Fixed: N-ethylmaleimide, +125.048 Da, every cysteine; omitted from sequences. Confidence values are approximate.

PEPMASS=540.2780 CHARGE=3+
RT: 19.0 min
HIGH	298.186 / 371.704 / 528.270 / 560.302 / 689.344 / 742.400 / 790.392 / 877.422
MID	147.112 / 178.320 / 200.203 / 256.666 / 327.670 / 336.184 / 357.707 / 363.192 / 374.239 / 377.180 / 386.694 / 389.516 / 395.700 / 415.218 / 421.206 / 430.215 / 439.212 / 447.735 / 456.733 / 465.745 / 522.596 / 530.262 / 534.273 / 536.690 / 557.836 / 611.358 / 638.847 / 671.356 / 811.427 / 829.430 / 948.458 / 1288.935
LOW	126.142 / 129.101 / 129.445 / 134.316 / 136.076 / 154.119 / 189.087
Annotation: y1 +K = 147.112; y4 +GGI = 374.239; y6 +GE = 560.302; y7 +E = 689.344; y8 +T = 790.392; y8^2 = 395.700; y9 +S = 877.422; y9^2 = 439.212; y10 +A = 948.458; b6 = 671.356; b6^2 = 336.184; b7 +A = 742.400; b7^2 = 371.704; b8 +S = 829.430; b8^2 = 415.218; b9^2 +T = 465.745; b10^2 +E = 530.262; y1-18 = 129.101; y8-18^2 = 386.694; y9-18^2 = 430.215; b6-17^2 = 327.670; b7-17^2 = 363.192; b8-18 = 811.427; b9-18^2 = 456.733; precursor-18^3 = 534.273; internal ST = 189.087
Sequence: KRPSAMASTEGEGGIK (90%)
Formula: C66H115N21O24S
Theoretical neutral mass: 1617.8145 Da
Precursor error: -1.4 ppm
Explained intensity: 70%
Cleavages seen: 7 of 15
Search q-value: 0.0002
Neutral mass: 1617.812 Da
Residues whose order the peaks leave open: K1-M6, G11-E12, G13-I15

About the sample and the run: Species in the dataset: Yarrowia lipolytica and Rhodotorula toruloides. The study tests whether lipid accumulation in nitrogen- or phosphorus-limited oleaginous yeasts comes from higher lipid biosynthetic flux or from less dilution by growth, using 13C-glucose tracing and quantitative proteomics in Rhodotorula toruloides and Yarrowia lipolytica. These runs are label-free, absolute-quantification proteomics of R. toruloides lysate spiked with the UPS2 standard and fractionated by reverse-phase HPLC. Experimental condition: strain: IFO0880; material: cells; method: label-free data-dependent acquisition, Orbitrap Fusion Lumos. Peptides were generated by digestion with trypsin. These are HCD spectra.